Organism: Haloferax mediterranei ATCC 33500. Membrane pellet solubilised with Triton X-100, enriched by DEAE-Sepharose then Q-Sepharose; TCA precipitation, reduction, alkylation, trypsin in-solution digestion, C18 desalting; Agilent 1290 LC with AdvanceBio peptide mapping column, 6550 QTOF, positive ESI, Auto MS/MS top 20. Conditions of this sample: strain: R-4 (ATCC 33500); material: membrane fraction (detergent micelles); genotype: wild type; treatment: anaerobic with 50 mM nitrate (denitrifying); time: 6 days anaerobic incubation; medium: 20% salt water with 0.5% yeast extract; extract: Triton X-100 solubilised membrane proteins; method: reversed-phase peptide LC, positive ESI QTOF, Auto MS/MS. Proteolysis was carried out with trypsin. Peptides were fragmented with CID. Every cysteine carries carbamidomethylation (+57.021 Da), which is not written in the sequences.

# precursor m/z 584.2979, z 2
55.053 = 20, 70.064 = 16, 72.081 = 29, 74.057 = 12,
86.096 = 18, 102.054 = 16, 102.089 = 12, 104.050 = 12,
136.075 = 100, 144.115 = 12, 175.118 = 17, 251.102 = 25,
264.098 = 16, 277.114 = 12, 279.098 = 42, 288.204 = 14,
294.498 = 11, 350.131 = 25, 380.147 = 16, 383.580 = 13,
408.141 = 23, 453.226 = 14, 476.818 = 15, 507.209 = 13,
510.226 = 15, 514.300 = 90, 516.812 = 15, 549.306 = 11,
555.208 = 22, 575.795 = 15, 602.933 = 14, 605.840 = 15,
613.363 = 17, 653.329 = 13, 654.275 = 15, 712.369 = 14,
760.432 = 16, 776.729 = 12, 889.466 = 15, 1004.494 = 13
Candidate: YDEFVPELR
Confidence: probable
Calculated mass: 1166.5608 Da
Error: +17.5 ppm
Bonds covered: 7 of 8
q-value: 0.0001
Protein: Uncharacterized protein (HFX_2107, I3R6D8)
Position in protein: 71-79
Taxon: Haloferax mediterranei
Neutral mass: 1166.581 Da
Annotation: imm. P = 70.064, imm. V = 72.081, imm. L/I = 86.096, imm. E = 102.054, imm. Y = 136.075, y1 = 175.118, a2 = 251.102, b2 = 279.098, y2 = 288.204, a3 = 380.147, b3 = 408.141, y4 = 514.300, b4 = 555.208, y5 = 613.363, b5 = 654.275, y6 = 760.432, y7 = 889.466, y8 = 1004.494